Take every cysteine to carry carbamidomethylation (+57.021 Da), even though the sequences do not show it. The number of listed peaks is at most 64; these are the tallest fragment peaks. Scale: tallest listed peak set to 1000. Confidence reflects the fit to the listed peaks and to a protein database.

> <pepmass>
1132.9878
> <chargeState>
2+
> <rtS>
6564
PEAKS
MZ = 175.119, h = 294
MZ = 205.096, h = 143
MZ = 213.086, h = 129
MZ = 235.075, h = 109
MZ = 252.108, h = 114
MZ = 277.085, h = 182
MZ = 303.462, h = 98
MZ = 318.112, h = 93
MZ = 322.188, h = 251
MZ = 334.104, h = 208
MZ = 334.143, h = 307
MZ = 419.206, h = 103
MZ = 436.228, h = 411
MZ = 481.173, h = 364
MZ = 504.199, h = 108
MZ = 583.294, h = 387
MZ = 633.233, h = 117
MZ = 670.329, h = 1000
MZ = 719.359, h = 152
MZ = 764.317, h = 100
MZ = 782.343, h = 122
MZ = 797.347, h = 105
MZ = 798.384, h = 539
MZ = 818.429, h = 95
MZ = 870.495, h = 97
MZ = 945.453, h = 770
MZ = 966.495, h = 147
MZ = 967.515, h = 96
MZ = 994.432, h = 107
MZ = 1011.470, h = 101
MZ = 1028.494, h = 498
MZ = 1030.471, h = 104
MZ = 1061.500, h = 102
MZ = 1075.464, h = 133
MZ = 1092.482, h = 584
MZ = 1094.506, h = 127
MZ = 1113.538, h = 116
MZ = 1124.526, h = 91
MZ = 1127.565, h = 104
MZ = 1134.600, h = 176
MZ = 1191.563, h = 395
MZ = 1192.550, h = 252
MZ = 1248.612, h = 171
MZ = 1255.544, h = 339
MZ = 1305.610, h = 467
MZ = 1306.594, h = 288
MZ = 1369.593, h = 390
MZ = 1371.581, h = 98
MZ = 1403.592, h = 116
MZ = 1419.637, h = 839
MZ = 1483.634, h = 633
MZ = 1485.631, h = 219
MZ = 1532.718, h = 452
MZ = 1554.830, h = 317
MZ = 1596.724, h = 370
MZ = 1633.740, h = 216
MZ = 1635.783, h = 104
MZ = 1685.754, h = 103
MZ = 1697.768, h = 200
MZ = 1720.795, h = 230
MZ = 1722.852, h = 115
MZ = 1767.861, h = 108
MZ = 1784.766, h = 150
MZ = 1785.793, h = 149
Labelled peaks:
mz,ion
175.119,y1
205.096,b2
235.075,M(ox)S internal
277.085,EM(ox) internal
322.188,y2
334.104,GEM(ox) internal
334.143,b3
419.206,y3-NH3
436.228,y3
481.173,b4
583.294,y4
670.329,y5
764.317,b7-H2O
782.343,b7
798.384,y6
945.453,y7
1028.494,y8-CH4SO
1075.464,y8-NH3
1092.482,y8
1255.544,y9
1369.593,y10
1403.592,b12-CH4SO
1419.637,y11-CH4SO
1483.634,y11
1532.718,y12-CH4SO
1596.724,y12
1697.768,y13
1720.795,y14-CH4SO
Candidates: {"FGEM(ox)STLNNYM(ox)FQSFNFR": "99%"}
Elemental formula: C101H141N25O31S2 | Calculated mass: 2263.9667 Da | Mass error: -2.5 ppm | Intensity explained: 65% | Cleavages seen: 16 of 17 | Protein match: Manganese (Mn) catalase (BATR1942_04810, A0ABM5LVJ7)

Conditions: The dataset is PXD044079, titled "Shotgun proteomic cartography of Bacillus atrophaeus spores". The origin of the sample is Bacillus atrophaeus ATCC 9372. Recorded for this sample: strain: ATCC 9372; material: spores; extract: SDS-PAGE single band, trypsin digest. The digesting enzyme was trypsin. Instrument of acquisition: Q Exactive HF.